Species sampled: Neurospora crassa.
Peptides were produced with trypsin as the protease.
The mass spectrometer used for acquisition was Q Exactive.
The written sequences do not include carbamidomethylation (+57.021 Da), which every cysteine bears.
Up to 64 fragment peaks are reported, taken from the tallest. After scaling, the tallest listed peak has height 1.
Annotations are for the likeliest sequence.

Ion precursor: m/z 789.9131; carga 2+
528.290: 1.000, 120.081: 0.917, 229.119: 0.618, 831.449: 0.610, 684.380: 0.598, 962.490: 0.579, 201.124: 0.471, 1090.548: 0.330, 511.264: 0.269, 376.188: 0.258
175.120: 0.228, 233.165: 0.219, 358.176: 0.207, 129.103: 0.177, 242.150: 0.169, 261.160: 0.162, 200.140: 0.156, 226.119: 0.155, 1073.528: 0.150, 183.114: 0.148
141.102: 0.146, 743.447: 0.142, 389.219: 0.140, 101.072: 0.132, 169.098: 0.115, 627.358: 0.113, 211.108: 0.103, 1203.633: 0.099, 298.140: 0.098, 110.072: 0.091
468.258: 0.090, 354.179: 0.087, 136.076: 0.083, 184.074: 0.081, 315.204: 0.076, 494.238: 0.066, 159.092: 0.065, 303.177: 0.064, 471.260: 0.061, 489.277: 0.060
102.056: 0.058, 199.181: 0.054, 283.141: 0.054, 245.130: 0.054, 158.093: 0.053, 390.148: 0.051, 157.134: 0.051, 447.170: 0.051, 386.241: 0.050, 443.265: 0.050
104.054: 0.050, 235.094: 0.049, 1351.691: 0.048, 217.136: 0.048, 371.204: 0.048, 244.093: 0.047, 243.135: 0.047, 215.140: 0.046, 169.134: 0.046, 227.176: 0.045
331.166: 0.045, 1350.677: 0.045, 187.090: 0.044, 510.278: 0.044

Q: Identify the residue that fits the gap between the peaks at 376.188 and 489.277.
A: The difference is 113.089, which corresponds to leucine or isoleucine (L/I), residue mass 113.084.

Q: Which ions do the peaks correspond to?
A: 101.072: imm Q | 102.056: a1 | 104.054: imm M | 120.081: imm F | 158.093: y1-NH3 | 175.120: y1 | 201.124: a2 | 211.108: b2-H2O | 226.119: internal-PQ | 229.119: b2 | 233.165: internal-FL-CO | 242.150: internal-LQ | 261.160: internal-FL | 283.141: internal-PQG | 303.177: y3 | 354.179: internal-PQGA | 358.176: b3-H2O | 376.188: b3 | 389.219: internal-FLQ | 471.260: b4-H2O | 489.277: b4 | 511.264: y5-NH3 | 528.290: y5 | 627.358: y6 | 684.380: y7 | 831.449: y8 | 962.490: y9 | 1073.528: y10-NH3 | 1090.548: y10 | 1203.633: y11

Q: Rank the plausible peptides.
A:
  EVFLQMFGVPQGAR - 0.99